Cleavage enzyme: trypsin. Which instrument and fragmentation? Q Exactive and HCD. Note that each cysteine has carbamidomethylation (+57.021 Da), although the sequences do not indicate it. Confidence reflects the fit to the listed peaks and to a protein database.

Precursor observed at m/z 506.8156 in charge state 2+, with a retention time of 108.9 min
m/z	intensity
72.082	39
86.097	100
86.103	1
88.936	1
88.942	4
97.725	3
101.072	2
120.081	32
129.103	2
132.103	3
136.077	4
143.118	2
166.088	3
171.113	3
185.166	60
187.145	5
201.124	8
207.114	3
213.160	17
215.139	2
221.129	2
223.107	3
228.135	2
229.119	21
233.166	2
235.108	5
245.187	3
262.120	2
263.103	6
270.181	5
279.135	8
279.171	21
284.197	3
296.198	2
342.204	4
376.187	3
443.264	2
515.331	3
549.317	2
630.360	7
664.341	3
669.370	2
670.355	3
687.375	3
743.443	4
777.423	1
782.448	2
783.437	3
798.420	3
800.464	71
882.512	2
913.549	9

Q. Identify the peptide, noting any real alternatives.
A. VLGLDRLNL 0.99

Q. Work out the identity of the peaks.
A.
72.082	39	immonium V
86.097	100	immonium L/I
86.103	1	n/a
88.936	1	n/a
88.942	4	n/a
97.725	3	n/a
101.072	2	n/a
120.081	32	n/a
129.103	2	n/a
132.103	3	y1+
136.077	4	n/a
143.118	2	internal LG-CO
166.088	3	n/a
171.113	3	internal LG
185.166	60	a2+
187.145	5	n/a
201.124	8	n/a
207.114	3	n/a
213.160	17	b2+
215.139	2	n/a
221.129	2	n/a
223.107	3	n/a
228.135	2	y2-H2O+
229.119	21	y2-NH3+
233.166	2	n/a
235.108	5	n/a
245.187	3	n/a
262.120	2	n/a
263.103	6	n/a
270.181	5	b3+
279.135	8	n/a
279.171	21	n/a
284.197	3	internal LGL
296.198	2	n/a
342.204	4	y3-NH3+
376.187	3	n/a
443.264	2	n/a
515.331	3	y4+
549.317	2	n/a
630.360	7	y5+
664.341	3	n/a
669.370	2	n/a
670.355	3	n/a
687.375	3	n/a
743.443	4	y6+
777.423	1	n/a
782.448	2	y7-H2O+
783.437	3	y7-NH3+
798.420	3	n/a
800.464	71	y7+
882.512	2	n/a
913.549	9	y8+

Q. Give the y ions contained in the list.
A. y1, y4, y5, y6, y7 and y8.

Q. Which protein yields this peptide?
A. Calponin-homology (CH) domain-containing protein (NEMVEDRAFT_v1g200103, A7RPE4), residues 104 to 112.

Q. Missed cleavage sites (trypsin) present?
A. 1 missed: after R6.